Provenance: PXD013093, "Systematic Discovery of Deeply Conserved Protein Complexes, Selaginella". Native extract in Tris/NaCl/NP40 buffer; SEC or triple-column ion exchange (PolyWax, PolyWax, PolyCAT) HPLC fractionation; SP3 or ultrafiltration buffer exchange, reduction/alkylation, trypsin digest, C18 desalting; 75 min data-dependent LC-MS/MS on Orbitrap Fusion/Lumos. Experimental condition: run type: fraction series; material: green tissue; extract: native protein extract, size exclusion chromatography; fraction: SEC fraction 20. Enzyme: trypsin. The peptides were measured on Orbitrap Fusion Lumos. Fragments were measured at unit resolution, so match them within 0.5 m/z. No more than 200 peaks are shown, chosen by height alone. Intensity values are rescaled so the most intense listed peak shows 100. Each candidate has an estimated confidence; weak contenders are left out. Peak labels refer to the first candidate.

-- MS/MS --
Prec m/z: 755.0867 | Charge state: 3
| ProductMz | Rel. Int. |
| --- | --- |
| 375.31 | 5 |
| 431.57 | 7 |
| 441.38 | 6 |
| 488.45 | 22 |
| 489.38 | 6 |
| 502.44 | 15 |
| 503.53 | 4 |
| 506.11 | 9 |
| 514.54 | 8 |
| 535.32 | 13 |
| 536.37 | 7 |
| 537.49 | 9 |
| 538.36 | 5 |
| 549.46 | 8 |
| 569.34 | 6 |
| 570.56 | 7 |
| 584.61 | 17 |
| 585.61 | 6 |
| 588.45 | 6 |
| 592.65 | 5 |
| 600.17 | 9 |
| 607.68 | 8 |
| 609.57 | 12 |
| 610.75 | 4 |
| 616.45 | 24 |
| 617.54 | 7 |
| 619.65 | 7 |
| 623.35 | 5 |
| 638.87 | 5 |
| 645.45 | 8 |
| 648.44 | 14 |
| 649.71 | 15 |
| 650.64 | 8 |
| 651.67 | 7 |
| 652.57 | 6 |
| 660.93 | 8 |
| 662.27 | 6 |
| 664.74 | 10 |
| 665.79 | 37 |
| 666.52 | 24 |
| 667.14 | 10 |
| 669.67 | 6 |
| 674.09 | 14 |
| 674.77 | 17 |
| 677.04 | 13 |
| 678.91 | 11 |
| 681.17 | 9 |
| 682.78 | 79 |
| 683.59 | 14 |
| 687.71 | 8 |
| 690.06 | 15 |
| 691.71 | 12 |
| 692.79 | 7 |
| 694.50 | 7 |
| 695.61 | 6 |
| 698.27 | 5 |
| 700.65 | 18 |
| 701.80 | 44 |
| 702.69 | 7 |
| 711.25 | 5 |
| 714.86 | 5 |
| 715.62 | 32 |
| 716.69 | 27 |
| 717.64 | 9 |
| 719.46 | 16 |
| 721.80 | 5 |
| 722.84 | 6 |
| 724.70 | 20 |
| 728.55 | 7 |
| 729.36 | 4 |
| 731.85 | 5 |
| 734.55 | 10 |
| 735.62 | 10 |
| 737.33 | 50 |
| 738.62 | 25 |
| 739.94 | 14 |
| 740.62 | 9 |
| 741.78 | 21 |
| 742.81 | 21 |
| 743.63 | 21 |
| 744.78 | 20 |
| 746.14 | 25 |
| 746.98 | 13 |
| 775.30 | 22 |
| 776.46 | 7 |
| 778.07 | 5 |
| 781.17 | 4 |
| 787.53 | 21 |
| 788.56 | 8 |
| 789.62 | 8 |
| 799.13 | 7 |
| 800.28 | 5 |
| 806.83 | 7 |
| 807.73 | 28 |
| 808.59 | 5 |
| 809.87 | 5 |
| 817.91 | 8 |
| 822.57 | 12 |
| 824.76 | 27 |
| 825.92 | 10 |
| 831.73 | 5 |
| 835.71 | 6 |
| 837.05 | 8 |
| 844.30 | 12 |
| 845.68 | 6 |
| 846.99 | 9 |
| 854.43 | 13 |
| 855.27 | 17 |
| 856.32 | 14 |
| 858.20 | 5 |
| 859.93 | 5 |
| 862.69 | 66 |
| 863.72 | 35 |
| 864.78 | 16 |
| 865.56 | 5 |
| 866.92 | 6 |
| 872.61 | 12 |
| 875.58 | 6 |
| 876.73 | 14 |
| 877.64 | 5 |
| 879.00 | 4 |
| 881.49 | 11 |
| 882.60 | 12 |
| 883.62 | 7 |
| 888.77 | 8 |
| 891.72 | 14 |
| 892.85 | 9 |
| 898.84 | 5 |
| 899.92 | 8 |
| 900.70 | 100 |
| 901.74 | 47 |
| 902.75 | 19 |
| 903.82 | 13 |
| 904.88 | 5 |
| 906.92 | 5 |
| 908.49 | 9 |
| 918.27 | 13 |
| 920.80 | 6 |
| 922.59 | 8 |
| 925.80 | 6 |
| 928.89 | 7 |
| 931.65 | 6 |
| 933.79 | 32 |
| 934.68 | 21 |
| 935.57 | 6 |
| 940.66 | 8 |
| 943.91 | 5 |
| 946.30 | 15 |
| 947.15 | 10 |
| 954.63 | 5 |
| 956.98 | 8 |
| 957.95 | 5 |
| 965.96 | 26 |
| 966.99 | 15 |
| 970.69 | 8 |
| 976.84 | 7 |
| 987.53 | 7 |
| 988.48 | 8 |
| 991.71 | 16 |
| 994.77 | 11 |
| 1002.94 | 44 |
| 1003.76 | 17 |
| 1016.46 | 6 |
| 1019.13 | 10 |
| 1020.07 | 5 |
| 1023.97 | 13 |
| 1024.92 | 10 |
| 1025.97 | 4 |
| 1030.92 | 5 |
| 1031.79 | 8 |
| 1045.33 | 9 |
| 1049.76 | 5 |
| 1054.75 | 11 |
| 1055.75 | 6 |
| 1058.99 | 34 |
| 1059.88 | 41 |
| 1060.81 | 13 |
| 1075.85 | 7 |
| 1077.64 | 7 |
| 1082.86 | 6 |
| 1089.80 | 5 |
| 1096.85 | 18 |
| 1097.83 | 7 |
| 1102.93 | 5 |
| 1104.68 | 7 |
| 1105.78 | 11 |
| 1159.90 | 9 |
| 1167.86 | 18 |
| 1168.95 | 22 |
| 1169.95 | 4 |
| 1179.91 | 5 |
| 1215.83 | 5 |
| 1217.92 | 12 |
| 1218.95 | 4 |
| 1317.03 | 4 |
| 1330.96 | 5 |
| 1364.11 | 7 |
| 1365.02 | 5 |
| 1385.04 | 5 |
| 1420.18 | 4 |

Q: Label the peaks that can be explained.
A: 488.45 y_4 | 489.38 y_4 isotope | 584.61 b_12(2+) | 616.45 y_5 | 617.54 y_5 isotope | 665.79 b_13(2+) | 682.78 y_12(2+) | 701.80 b_14(2+) | 715.62 y_6 | 787.53 b_8 | 788.56 b_8 isotope | 824.76 b_16(2+) | 862.69 y_7 | 863.72 y_7 isotope | 872.61 a_9 | 882.60 b_9-H2O | 883.62 b_9-H2O isotope | 888.77 b_17(2+) | 900.70 b_9 | 901.74 b_9 isotope | 933.79 y_8 | 934.68 y_8 isotope | 946.30 b_18(2+) | 1002.94 b_19(2+) | 1019.13 y_19(2+) | 1054.75 b_11 | 1055.75 b_11 isotope | 1058.99 b_20(2+) | 1096.85 y_9 | 1097.83 y_9 isotope | 1167.86 b_12 | 1330.96 b_13

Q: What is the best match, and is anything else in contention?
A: LLGGDLM[+15.9949]AIPGLYAFVQDLIK [high]